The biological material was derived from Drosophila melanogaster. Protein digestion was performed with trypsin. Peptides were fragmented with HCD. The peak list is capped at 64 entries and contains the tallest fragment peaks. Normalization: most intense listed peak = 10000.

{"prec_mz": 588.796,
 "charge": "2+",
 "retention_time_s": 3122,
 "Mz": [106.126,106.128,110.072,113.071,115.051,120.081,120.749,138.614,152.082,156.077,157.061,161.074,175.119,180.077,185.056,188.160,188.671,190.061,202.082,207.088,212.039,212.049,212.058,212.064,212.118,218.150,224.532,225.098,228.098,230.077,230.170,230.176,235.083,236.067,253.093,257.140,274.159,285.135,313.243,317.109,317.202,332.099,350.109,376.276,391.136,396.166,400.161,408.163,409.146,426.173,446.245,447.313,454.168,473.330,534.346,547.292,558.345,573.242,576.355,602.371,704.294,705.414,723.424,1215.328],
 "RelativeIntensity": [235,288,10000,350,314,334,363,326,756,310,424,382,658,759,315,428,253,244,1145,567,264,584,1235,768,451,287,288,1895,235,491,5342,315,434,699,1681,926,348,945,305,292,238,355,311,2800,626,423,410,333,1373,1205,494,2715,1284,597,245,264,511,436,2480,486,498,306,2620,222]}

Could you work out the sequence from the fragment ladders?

At charge 2+, a precursor m/z of 588.796 gives a neutral mass of 1175.577 Da.

y series from the C-terminal end, starting value H2O + H+ (19.018):
y1 376.276: +357.258 = K(+229.16)
y2 447.313: +71.037 = A
y3 576.355: +129.042 = E
y4 723.424: +147.069 = F
Final y -> MH+: 453.16 = unidentified residues

b ions: N-terminus first, starting mass one proton (1.007):
b2 202.082: +201.075 = a mass that would fit N + S
b3 317.109: +115.027 = D
b4 454.168: +137.059 = H

These singly charged ions give only part of the sequence: (201.075 Da)DHFEAK(tmt).

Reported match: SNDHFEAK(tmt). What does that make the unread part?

201.075 Da is SN, whose residues add up to 201.075.
Whole peptide: calculated 1175.577 Da, measured 1175.577.

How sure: 99%
Identified fragments:
376.276  y1
447.313  y2
576.355  y3
723.424  y4
202.082  b2
317.109  b3
454.168  b4
558.345  y3-18
705.414  y4-18
185.056  b2-17
426.173  a4
225.098  internal-DH-28
230.077  internal-ND
253.093  internal-DH
257.140  internal-HF-28
285.135  internal-HF
400.161  internal-DHF
110.072  H immonium
120.081  F immonium
230.170  intact tag